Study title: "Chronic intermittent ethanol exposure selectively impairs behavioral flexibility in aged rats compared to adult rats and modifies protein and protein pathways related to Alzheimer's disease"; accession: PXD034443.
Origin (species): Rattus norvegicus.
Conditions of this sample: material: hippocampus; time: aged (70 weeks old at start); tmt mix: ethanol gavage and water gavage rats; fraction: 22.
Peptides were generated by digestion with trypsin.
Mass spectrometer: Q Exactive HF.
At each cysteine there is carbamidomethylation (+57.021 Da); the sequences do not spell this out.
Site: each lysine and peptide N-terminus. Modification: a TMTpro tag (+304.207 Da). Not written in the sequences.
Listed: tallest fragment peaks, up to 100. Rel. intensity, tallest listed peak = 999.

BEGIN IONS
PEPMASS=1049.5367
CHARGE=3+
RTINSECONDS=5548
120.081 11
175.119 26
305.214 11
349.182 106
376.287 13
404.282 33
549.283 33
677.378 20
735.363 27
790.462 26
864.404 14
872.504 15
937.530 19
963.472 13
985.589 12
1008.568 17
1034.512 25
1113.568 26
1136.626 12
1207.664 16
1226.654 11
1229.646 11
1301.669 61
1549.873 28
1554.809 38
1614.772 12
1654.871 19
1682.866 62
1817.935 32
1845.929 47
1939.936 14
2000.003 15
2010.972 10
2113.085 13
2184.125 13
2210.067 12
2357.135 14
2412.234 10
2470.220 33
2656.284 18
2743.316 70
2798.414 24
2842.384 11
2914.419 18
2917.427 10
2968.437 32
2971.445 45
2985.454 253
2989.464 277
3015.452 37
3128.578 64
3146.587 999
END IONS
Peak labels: 3146.587 is precursor | 349.182 is y3 | 2743.316 is y26 | 1682.866 is b13 | 1301.669 is y13 | 1845.929 is b14 | 1554.809 is b12 | 404.282 is b1 | 2470.220 is y23 | 1817.935 is a14 | 735.363 is y7 | 175.119 is y1 | 790.462 is b5 | 1034.512 is y10 | 2798.414 is b24 | 677.378 is b4 | 1654.871 is a13 | 937.530 is b6 | 2656.284 is y25 | 1008.568 is b7 | 1207.664 is b9 | 2000.003 is b16 | 1939.936 is y18 | 2357.135 is y22 | 864.404 is y8 | 2113.085 is b17 | 376.287 is a1 | 2184.125 is b18 | 963.472 is y9 | 2210.067 is y21 | 1136.626 is b8 | 120.081 is F immonium | 305.214 is tag ion | 2412.234 is b20 | 2010.972 is y19
Rank 1: VSGELFAQAPVEQYPGIAVETVADSSR and a sodium ion in place of a proton (+21.982 Da), position not fixed by the fragments (good)
Species: Rattus norvegicus | Neutral mass: 3145.588 Da